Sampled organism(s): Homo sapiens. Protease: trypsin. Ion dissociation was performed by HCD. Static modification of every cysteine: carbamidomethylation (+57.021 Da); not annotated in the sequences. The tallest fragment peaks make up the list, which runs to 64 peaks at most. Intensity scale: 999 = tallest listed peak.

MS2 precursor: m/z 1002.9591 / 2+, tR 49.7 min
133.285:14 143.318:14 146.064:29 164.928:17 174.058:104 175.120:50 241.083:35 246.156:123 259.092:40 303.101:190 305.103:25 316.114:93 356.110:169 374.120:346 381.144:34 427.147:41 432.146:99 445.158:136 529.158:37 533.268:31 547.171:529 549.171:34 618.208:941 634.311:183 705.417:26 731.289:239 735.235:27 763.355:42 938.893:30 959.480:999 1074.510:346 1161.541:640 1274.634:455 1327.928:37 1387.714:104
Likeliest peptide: (ac)-MEEDALLSDPVETSAEAR
How sure: confident
Modified residues: acetylation on the N-terminus
Monoisotopic mass: 2003.8994 Da
Cleavages seen: 14 of 17
Species: Homo sapiens
Observed mass: 2003.904 Da
Residues the ladder does not order: P10-V11, S14-E16
Peak identities:
146.064 a1
174.058 b1
175.120 y1
241.083 EE-18 internal
246.156 y2
259.092 EE internal
303.101 b2
316.114 EDA internal
356.110 EED-18 internal
374.120 EED internal
432.146 b3
445.158 EEDA internal
529.158 b4-18
533.268 y5
547.171 b4
618.208 b5
634.311 y6
731.289 b6
763.355 y7
959.480 y9
1074.510 y10
1161.541 y11
1274.634 y12
1387.714 y13